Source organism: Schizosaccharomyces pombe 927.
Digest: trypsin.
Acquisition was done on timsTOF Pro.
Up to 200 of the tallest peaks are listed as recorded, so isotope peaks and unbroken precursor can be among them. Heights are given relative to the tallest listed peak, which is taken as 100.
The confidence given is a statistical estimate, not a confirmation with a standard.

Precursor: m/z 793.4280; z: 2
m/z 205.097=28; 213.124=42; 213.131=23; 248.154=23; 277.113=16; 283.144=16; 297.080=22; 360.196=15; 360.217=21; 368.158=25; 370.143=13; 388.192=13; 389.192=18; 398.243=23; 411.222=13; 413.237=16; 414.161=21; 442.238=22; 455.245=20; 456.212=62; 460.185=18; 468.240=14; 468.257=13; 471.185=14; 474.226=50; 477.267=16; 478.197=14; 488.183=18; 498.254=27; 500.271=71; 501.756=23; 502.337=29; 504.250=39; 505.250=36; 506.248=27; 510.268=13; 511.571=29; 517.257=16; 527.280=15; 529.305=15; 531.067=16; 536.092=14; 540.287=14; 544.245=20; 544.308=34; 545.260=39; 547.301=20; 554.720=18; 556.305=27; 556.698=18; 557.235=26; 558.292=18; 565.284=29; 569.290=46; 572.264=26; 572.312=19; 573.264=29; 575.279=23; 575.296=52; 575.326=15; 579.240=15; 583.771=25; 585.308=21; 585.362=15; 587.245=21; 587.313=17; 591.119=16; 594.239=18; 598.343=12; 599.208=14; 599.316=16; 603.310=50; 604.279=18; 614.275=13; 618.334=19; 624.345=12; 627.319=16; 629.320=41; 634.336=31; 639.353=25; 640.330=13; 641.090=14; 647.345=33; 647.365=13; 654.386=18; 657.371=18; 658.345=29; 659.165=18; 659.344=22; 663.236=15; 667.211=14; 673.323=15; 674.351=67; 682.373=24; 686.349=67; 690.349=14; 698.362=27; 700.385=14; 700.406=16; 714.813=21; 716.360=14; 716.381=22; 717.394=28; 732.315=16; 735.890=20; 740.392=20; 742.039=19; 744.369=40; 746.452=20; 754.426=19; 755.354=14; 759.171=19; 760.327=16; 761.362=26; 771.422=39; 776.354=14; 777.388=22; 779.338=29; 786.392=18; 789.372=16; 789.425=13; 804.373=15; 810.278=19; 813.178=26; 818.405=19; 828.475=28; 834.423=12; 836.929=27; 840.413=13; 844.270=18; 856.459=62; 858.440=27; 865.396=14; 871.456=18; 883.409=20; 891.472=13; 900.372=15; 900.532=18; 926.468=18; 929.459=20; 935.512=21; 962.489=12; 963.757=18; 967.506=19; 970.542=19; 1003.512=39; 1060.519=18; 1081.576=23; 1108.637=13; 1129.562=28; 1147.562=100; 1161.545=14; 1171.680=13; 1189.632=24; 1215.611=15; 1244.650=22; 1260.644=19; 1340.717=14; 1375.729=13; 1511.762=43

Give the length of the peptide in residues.
15 amino acid residues.

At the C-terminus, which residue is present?
Proline [P].

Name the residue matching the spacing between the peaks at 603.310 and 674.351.
A gap of 71.041 fits alanine (A), residue mass 71.037.

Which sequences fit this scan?
FENLVASLSDALIPP - near certain

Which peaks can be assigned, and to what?
213.124: y(2) | 277.113: b(2) | 504.250: b(4) | 585.308: b(5)-H2O | 603.310: b(5) | 674.351: b(6) | 856.459: b(8)-H2O | 1129.562: b(11)-H2O | 1147.562: b(11) | 1260.644: b(12)

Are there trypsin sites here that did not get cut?
Count: 0.

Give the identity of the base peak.
What appears at m/z 1147.562 is b(11), namely the first 11 residues (FENLVASLSDA), charge 1+.

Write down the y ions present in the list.
y2.

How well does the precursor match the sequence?
The error is +1.0 ppm relative to the theoretical m/z of 793.4272.